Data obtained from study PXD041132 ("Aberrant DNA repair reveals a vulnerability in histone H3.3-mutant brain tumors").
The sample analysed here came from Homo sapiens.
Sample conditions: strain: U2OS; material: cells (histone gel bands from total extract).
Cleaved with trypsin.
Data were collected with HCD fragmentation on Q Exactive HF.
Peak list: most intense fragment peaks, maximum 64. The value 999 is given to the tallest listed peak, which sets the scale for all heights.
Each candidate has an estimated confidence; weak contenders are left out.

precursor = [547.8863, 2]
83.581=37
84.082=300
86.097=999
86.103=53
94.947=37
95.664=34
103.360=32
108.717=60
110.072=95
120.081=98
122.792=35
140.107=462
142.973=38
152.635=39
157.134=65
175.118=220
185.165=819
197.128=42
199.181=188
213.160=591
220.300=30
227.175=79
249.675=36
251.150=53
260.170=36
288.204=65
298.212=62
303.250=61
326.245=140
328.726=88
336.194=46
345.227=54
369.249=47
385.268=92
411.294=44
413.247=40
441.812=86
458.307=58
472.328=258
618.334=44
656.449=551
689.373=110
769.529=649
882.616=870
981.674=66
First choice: LVLLK(+56.03)K(+56.03)LR - high, 90%
Precursor error: -0.6 ppm; Share of listed intensity explained: 75%; Order not shown by the fragments: none
Fragment annotation: 86.10 -> immonium L/I; 175.12 -> y(1); 185.17 -> a(2); 199.18 -> int. LL-CO; 213.16 -> b(2); 227.18 -> int. LL; 288.20 -> y(2); 298.21 -> int. LK(+56.03); 326.25 -> b(3); 328.73 -> y(4)²⁺; 369.25 -> int. K(+56.03)K(+56.03); 385.27 -> y(5)²⁺; 411.29 -> int. LLK(+56.03); 441.81 -> y(6)²⁺; 472.33 -> y(3); 656.45 -> y(4); 769.53 -> y(5); 882.62 -> y(6); 981.67 -> y(7)